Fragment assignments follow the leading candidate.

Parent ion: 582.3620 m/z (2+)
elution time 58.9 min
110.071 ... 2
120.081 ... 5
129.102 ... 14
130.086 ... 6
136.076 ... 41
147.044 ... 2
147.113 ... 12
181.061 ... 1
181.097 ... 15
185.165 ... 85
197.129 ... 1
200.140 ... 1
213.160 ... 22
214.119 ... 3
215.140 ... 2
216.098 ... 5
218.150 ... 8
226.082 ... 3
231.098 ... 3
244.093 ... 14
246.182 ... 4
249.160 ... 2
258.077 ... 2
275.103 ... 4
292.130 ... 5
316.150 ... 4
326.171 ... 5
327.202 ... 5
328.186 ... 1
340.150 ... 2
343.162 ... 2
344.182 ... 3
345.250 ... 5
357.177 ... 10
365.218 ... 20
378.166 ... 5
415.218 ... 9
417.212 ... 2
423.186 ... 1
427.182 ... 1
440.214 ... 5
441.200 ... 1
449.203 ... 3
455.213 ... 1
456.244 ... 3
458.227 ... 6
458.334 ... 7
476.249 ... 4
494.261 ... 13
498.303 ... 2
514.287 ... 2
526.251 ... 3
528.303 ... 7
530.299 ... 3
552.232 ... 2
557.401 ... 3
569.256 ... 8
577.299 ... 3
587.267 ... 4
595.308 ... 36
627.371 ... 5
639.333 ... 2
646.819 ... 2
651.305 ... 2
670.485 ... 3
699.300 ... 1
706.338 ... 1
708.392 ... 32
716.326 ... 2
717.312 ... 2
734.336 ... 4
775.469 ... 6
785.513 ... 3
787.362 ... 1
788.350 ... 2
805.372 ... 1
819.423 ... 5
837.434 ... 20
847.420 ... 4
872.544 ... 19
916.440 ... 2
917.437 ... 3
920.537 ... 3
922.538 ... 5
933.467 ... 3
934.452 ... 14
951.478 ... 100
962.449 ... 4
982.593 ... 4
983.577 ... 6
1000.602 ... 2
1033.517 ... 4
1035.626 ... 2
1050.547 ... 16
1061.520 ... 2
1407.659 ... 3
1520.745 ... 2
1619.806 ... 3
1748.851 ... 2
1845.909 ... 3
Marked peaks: 147.113 = y1, 246.182 = y2, 458.334 = y4, 775.469 = y7, 922.538 = y8, 1035.626 = y9, 129.102 = y1-H2O, 130.086 = y1-NH3, 120.081 = imm. F, 136.076 = imm. Y
ID: KLFPGYVLVK
Certainty: fairly confident
Elemental formula: C59H94N12O12
Error: -1.7 ppm
Share of listed intensity explained: 14%

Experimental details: Cleavage enzyme: trypsin. The instrument used was Orbitrap Exploris 480.